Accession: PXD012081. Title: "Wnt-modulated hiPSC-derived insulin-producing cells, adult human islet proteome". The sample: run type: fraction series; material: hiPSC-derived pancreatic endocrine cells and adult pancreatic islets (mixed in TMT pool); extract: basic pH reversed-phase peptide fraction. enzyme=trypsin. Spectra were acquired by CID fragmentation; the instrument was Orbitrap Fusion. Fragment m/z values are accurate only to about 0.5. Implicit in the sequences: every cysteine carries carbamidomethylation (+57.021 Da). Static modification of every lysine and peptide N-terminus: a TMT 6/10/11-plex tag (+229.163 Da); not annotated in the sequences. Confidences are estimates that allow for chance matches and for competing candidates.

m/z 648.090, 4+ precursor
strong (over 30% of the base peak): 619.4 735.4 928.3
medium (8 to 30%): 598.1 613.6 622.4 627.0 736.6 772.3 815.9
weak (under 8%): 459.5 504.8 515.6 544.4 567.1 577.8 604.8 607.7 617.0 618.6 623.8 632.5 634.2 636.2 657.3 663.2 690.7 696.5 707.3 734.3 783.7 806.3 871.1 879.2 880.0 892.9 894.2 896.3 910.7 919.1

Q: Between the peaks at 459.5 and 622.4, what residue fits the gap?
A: The observed gap, 162.9, agrees with the residue mass of tyrosine (Y), 163.1.

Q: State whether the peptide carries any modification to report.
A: Yes. On the peptide: oxidation on M15.

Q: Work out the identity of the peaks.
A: 772.3 (y12++), 815.9 (y13++ +S), 928.3 (y15++ +PQ), 619.4 (y15+++), 459.5 (b3 +AGT), 622.4 (b4 +Y), 735.4 (b5 +L), 736.6 (b5 iso1)

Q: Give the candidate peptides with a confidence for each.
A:
* AGTYLPQSYLIHEHM[+15.9949]VITDR (prob. 98%)

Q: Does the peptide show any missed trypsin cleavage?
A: None present.

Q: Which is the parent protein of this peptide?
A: Integral membrane protein 2B (ITM2B, Q9Y287), residues 189 to 208.

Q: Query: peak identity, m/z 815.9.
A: m/z 815.9 = y13++; the last 13 residues (SYLIHEHMVITDR), charge 2+.